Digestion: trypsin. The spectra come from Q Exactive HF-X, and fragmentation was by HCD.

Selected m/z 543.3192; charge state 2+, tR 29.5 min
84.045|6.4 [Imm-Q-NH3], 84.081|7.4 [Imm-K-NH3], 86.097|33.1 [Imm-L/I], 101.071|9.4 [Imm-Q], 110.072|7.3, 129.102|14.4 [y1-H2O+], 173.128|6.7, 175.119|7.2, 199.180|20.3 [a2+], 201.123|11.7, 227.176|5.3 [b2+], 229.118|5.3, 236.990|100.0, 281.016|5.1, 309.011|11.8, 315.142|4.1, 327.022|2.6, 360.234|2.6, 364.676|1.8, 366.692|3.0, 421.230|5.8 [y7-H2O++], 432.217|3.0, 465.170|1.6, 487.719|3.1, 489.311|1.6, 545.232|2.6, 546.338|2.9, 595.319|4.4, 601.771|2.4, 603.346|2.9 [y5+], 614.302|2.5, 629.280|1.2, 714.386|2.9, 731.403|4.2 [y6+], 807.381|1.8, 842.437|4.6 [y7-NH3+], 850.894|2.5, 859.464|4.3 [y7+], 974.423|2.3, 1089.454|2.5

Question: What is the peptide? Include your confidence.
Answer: LLQQNTQLK
Est. probability: 0.99